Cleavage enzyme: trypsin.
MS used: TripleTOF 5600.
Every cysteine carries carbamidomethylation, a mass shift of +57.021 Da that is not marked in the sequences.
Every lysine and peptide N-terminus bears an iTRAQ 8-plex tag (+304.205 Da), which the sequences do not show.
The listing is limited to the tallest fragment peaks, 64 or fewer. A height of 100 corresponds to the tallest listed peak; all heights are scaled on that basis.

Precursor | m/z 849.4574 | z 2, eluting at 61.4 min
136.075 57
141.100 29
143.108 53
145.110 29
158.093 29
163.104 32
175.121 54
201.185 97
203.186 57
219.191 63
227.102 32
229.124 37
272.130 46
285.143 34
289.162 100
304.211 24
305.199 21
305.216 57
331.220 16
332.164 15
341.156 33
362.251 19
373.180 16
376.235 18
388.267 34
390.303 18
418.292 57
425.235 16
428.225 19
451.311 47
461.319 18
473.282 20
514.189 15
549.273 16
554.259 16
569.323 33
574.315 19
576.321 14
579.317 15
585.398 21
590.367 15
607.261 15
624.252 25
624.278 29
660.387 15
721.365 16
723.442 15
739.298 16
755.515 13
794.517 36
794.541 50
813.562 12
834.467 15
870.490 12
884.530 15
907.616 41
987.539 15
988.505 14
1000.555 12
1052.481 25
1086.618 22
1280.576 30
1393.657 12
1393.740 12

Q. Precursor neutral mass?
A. 1696.900 Da, from (m/z − 1.00728) × 2.

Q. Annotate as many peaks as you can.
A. 175.121 [y1], 289.162 [y2], 624.278 [y5], 739.298 [y6], 1052.481 [y9], 418.292 [b1], 158.093 [y1-NH3], 390.303 [a1], 136.075 [immonium Y]

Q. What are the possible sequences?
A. ILDSLLDGYDNR
How sure: near certain, 99%

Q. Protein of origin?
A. Gamma-aminobutyric acid receptor subunit alpha-4 (Gabra4, P28471), residues 51 to 62.

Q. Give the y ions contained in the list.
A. y1, y2, y5, y6 and y9.

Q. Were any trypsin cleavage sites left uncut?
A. Count: 0.

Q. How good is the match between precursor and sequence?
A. Against the calculated m/z of 849.4542, the error is +3.8 ppm.